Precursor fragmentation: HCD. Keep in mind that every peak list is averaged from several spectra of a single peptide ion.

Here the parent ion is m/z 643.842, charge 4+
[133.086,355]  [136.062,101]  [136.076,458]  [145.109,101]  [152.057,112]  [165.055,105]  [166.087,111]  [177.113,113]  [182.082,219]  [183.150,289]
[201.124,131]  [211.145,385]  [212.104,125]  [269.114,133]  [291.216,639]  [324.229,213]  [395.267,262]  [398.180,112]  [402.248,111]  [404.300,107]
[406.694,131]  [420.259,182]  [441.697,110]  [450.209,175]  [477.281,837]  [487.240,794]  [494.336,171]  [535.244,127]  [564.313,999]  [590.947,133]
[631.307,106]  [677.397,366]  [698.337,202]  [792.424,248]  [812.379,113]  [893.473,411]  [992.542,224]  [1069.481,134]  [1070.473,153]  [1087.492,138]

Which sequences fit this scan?
[+144.1021]-NNNPNNSSTPLIAVVTDLSGEK[+144.1021]
Confidence: confident, 99%
Next best: nothing close

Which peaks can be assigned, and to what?
291.22 = y(1) +K[+144.1021], 420.26 = y(2) +E, 477.28 = y(3) +G, 564.31 = y(4) +S, 677.40 = y(5) +L, 792.42 = y(6) +D, 893.47 = y(7) +T, 992.54 = y(8) +V, 487.24 = b(3) +[+144.1021]-NNN, 698.34 = b(5) +PN, 812.38 = b(6) +N, 1087.49 = b(9) +SST, 402.25 = y(2)-H2O, 1069.48 = b(9)-H2O, 1070.47 = b(9)-NH3, 183.15 = int(PL-CO), 201.12 = int(VT), 211.15 = int(PL), 212.10 = int(NP), 324.23 = int(PLI), 395.27 = int(PLIA), 494.34 = int(PLIAV), 145.11 = whole tag

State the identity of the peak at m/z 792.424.
The peak at m/z 792.424 comes from y(6), that is, the last 6 residues (DLSGEK), charge 1+.

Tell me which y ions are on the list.
y1, y2, y3, y4, y5, y6, y7 and y8.

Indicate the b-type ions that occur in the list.
b3, b5, b6 and b9.